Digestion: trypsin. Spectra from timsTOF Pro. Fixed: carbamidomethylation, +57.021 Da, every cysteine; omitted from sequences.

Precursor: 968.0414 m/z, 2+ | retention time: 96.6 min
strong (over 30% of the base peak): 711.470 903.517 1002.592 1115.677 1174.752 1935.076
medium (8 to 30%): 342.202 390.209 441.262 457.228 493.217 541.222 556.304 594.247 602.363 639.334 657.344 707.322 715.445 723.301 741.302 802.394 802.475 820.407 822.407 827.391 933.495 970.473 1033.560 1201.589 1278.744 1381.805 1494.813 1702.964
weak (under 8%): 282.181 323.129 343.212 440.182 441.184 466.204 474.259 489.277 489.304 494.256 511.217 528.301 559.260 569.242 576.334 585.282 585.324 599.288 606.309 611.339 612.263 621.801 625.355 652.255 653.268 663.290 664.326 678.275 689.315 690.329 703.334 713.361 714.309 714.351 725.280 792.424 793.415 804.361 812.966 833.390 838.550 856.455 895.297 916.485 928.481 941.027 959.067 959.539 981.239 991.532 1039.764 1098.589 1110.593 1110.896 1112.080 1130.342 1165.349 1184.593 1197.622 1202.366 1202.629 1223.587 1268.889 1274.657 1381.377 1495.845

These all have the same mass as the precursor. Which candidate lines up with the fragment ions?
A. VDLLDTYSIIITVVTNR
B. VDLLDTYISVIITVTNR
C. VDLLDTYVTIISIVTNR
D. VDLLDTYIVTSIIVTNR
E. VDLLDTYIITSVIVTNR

Answer: D

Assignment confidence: secure, 99%
Ions assigned: int DLL = 342.202 | y3 = 390.209 | int DLLD = 457.228 | y4 = 489.277 | y5 = 602.363 | b6-H2O = 639.334 | b6 = 657.344 | y6 = 715.445 | b7-H2O = 802.394 | y7 = 802.475 | b7 = 820.407 | y8 = 903.517 | b8 = 933.495 | y9 = 1002.592 | y10 = 1115.677 | b11-H2O = 1202.629 | y11 = 1278.744 | y13 = 1494.813 | y15-H2O = 1702.964 | precursor = 1935.076